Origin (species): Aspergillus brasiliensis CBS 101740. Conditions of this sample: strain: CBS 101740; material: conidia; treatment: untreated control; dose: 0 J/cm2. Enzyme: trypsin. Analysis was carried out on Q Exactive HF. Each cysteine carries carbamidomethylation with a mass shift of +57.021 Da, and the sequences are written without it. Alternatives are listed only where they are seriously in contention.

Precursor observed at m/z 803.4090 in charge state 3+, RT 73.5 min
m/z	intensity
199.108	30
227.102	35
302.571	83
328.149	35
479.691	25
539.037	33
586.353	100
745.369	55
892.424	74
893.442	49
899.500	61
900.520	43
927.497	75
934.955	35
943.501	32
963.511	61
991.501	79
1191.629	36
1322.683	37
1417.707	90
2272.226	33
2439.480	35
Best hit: AM(ox)REAGIFVPETFEDLPQTLK
Confidence in the match: high, 90%
Modifications: oxidation on M2 | Molecular formula: C108H170N26O34S | Matched intensity: 56% | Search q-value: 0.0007 | From protein: ATP citrate synthase (ASPBRDRAFT_113236, A0A1L9V0Q9) | Location: 323-343 | Species: Aspergillus brasiliensis
Marked peaks: [(586.353, "y5"), (1417.707, "y12"), (991.501, "b9"), (927.497, "b9-CH4SO"), (892.424, "b8"), (745.369, "b7"), (1191.629, "y10"), (328.149, "int. PET"), (227.102, "int. PE"), (943.501, "y8"), (199.108, "int. PE-CO")]